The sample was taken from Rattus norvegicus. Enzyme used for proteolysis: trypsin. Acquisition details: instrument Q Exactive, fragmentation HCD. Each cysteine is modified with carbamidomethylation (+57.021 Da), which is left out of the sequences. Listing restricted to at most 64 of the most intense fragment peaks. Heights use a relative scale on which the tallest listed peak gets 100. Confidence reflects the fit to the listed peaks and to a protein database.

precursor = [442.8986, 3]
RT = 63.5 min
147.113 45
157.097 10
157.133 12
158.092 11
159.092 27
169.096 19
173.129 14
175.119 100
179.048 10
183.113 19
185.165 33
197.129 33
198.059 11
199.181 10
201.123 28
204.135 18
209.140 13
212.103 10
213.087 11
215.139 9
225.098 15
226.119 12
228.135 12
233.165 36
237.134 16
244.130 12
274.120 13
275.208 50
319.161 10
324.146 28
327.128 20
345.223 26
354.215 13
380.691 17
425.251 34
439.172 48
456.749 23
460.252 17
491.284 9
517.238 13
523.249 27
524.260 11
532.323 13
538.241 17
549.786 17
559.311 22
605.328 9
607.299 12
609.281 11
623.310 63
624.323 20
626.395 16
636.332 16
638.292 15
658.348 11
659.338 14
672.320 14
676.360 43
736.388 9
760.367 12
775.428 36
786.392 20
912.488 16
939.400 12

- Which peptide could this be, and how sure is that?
  #1 LDWHVANTDKK (confident)

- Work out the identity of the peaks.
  [(147.113, "y_1"), (159.092, "immonium W"), (201.123, "a_2"), (275.208, "y_2"), (439.172, "DWH internal"), (456.749, "y_8^2"), (491.284, "y_4"), (538.241, "DWHV internal"), (549.786, "y_9^2"), (605.328, "y_5"), (607.299, "y_10^2"), (658.348, "y_6-18"), (659.338, "y_6-17"), (676.360, "y_6"), (775.428, "y_7"), (912.488, "y_8")]

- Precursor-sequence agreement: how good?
  Compared with the calculated m/z (442.8982), the error amounts to +0.9 ppm.

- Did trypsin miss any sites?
  The chain stayed uncut after K10, which makes 1.

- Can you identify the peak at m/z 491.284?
  The peak at m/z 491.284 is assigned to y_4, which represents the last 4 residues (TDKK), charge 1+.